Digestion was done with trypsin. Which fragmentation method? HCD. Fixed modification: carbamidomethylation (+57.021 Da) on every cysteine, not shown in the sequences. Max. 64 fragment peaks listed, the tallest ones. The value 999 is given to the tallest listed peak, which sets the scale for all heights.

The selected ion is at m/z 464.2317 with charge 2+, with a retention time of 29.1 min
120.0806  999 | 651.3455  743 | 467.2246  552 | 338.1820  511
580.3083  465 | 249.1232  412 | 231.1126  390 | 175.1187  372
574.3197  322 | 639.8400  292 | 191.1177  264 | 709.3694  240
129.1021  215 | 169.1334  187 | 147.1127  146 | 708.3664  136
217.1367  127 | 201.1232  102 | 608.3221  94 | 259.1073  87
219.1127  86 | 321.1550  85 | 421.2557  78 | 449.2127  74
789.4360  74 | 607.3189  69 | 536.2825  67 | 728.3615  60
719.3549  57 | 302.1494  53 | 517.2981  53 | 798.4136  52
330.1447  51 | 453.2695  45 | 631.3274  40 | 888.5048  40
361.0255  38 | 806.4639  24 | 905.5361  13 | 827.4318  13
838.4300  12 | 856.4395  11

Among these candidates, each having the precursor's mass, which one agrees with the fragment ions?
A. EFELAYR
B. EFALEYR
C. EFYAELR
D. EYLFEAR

Choice B, EFALEYR.

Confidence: 99%
Peak assignments: y1 175.1187 | y2 338.1820 | y3 467.2246 | y4 580.3083 | y5 651.3455 | y6 798.4136 | y2-NH3 321.1550 | y3-H2O 449.2127 | b2-H2O 259.1073 | b3-H2O 330.1447 | a2 249.1232 | internal-FA-CO 191.1177 | internal-FA 219.1127 | imm F 120.0806